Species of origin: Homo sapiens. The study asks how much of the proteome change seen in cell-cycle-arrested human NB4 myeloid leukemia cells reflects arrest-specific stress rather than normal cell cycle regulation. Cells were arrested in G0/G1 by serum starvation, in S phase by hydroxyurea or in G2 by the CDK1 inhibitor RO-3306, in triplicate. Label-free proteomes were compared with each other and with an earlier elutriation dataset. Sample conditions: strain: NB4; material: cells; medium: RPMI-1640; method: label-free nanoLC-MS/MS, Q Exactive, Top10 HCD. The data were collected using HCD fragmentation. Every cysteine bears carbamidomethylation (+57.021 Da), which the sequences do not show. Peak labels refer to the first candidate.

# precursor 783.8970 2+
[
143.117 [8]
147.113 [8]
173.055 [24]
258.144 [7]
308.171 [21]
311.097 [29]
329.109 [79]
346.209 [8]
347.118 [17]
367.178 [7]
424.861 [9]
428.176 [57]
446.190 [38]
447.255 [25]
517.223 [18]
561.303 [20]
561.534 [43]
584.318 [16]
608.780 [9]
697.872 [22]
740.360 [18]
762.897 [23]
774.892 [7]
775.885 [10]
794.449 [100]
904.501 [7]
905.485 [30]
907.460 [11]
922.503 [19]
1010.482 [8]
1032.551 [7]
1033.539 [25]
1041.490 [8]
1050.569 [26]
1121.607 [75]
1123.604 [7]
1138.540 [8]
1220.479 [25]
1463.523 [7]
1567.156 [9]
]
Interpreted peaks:
794.449  y7
329.109  b3-H2O
1121.607  y10
428.176  b4-H2O
446.190  b4
905.485  y8-NH3
1050.569  y9
1033.539  y9-NH3
447.255  y4
173.055  b1
697.872  y13²⁺
561.303  y10²⁺
922.503  y8
517.223  b5
347.118  b3
584.318  y5
147.113  y1
346.209  y3
774.892  prec-H2O²⁺
258.144  y2-NH3
1032.551  y9-H2O
904.501  y8-H2O
Peptide candidates:
1. (carb)-ESSVAQQPLHTAQK: near certain
Error: -0.2 ppm
Share of listed intensity explained: 71%
Source protein: Glutamyl-tRNA(Gln) amidotransferase subunit B, mitochondrial (GATB, O75879)
Order not shown by the fragments: P8-L9, A12-Q13